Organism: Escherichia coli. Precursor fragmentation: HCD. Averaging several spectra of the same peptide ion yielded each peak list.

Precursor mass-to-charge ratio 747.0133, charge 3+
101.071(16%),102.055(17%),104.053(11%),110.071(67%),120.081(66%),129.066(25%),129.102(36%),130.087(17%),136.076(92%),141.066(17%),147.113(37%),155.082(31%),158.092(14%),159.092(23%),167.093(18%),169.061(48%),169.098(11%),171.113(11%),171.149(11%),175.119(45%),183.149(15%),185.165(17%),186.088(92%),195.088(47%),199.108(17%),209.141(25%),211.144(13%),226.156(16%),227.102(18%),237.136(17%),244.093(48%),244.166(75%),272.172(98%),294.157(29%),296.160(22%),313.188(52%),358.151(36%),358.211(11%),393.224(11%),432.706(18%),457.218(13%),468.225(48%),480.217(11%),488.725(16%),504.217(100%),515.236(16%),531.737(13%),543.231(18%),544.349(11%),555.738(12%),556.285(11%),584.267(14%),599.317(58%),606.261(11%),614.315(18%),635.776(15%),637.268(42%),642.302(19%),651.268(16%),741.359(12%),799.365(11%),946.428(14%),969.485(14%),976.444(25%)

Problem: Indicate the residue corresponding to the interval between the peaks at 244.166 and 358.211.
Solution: Here the gap is 114.045, a match for asparagine (N) with its residue mass of 114.043.

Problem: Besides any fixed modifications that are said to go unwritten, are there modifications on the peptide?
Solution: Yes. To be listed: a potassium ion in place of a proton on E14.

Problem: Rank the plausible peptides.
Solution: GQYGHVVIDMYPLEPGSNPK + a potassium ion in place of a proton (+37.956 Da) (site open)
P(correct): 0.99

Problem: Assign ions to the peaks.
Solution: 101.071 imm Q | 104.053 imm M | 110.071 imm H | 129.102 y1-H2O | 130.087 y1-NH3 | 136.076 imm Y | 147.113 y1 | 158.092 a2 | 169.061 b2-NH3 | 186.088 b2 | 226.156 y2-H2O | 244.166 y2 | 294.157 internal-GHV | 358.151 internal-YGH | 358.211 y3 | 393.224 internal-GHVV | 457.218 internal-YGHV | 480.217 y9-NH3²⁺ | 488.725 y9²⁺ | 515.236 a5 | 543.231 b5 | 599.317 y6 | 635.776 y11²⁺ | 642.302 b6 | 741.359 b7 | 799.365 y14²⁺ | 969.485 b9 | 976.444 y9

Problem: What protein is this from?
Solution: Elongation factor G (fusA, P0A6M8), residues 513 to 532.

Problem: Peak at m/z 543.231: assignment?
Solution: Ion: b5. m/z: 543.231. Corresponds to the first 5 residues (GQYGH), charge 1+.

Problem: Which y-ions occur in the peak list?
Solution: y1, y2, y3, y6, y9, y11 and y14.

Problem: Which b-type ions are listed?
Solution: b2, b5, b6, b7 and b9.